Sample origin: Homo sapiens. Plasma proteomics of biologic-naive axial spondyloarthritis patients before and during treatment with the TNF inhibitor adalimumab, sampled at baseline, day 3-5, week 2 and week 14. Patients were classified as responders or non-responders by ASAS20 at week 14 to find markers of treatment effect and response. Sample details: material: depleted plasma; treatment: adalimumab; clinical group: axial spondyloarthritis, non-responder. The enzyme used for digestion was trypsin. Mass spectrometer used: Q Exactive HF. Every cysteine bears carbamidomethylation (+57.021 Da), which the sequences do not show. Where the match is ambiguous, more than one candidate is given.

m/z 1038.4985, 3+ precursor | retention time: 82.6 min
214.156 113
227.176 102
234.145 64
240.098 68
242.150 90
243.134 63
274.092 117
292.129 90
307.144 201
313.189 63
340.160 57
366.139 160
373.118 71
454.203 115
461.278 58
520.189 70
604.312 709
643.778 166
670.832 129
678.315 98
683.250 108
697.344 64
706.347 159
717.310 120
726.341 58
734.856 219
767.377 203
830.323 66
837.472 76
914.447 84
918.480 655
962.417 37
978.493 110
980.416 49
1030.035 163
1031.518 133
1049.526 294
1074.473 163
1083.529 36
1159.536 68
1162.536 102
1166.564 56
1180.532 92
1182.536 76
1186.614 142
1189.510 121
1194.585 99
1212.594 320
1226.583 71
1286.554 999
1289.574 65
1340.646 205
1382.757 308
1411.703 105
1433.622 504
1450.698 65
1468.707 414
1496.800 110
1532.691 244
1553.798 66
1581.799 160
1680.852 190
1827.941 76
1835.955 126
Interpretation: ELLLEHQDAYQAGIVFPDCFYPSICK
Estimated confidence: secure
Other contenders: none in contention
Intensity explained: 68%
Source protein: Phosphatidylinositol-glycan-specific phospholipase D (GPLD1, P80108)
Location: 51-76
Precursor neutral mass: 3112.474 Da
Labelled peaks: 307.144 [y2], 604.312 [y5], 767.377 [y6], 914.447 [y7], 1074.473 [y8], 1189.510 [y9], 1286.554 [y10], 643.778 [y10++], 1433.622 [y11], 717.310 [y11++], 1532.691 [y12], 243.134 [b2], 978.493 [b8], 1049.526 [b9], 1212.594 [b10], 1340.646 [b11], 670.832 [b11++], 1411.703 [b12], 706.347 [b12++], 1468.707 [b13], 734.856 [b13++], 1581.799 [b14], 1680.852 [b15], 1827.941 [b16], 1031.518 [b9-H2O], 1194.585 [b10-H2O], 697.344 [b12-H2O++], 1450.698 [b13-H2O], 726.341 [b13-NH3++], 1553.798 [a14], 227.176 [LL internal], 292.129 [YQ internal], 373.118 [PDC internal], 520.189 [FPDC internal], 683.250 [PDCFY internal]
Likely co-fragmented peptide: QLPGGQNPVSYVYLEVVSK [z=2] - 234.145 [y2], 242.150 [b2], 837.472 [y7], 1382.757 [y12], 1496.800 [y13], 1835.955 [y17]